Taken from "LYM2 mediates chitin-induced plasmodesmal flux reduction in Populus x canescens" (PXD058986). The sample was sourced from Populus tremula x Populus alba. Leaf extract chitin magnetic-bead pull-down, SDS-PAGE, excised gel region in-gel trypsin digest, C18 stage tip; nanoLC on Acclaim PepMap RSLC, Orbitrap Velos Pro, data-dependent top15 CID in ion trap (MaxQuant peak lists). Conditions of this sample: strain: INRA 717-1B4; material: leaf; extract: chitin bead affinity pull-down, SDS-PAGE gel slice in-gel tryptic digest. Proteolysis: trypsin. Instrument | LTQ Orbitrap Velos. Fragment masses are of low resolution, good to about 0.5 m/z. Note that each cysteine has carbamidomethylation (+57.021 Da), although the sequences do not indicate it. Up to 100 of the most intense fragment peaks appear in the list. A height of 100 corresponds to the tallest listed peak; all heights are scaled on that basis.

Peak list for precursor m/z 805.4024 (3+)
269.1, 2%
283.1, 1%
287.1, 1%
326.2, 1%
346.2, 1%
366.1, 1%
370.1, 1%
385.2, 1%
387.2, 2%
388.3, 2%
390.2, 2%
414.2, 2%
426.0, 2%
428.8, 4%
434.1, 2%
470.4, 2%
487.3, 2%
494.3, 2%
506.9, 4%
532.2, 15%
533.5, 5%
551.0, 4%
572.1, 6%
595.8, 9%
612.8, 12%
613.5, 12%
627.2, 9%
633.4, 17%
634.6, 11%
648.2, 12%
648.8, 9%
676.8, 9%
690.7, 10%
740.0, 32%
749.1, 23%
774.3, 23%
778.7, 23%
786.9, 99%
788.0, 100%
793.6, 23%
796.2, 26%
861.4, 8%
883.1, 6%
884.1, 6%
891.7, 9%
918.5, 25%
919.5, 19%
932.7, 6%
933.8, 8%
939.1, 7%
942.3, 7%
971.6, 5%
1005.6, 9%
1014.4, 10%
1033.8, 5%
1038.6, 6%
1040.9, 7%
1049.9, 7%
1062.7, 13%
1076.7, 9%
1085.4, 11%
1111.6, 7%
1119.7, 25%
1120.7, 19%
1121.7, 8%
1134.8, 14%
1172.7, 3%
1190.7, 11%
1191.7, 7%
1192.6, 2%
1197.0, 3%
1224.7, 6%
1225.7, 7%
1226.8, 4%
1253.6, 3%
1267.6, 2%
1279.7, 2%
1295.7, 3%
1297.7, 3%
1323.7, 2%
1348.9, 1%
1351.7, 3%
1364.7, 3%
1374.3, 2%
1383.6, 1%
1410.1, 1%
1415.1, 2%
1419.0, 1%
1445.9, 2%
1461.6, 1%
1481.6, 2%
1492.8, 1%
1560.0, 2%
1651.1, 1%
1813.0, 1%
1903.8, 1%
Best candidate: LVHSGGPYGENLAGGSGDLTGSAAVK
Confidence: almost certain
Chemical formula: C103H164N30O37
Monoisotopic mass: 2413.1874 Da
Cleavages seen: 15 of 25
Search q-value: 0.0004
Precursor neutral mass: 2413.185 Da
Residues whose order the peaks leave open: L1-G6, P7-G9, E10-N11, D18-L19, G21-S22
Fragment annotation:
532.2,y6 or y12²⁺
595.8,y14²⁺
612.8,b12²⁺
633.4,y7
648.2,b7 or b13²⁺
676.8,b14²⁺
740.0,b16-H2O²⁺
749.1,b16²⁺
774.3,y17²⁺
793.6,b8-H2O or y18-H2O²⁺
861.4,y9
891.7,b19²⁺
918.5,y10
919.5,y10+i
932.7,y20²⁺
942.3,b20²⁺
1005.6,y11
1014.4,b22²⁺
1049.9,b23²⁺
1062.7,y12
1085.4,b24²⁺
1111.6,b11
1119.7,y13
1120.7,y13+i
1134.8,b25²⁺
1172.7,y14-H2O
1190.7,y14
1191.7,y14+i
1224.7,b12
1295.7,b13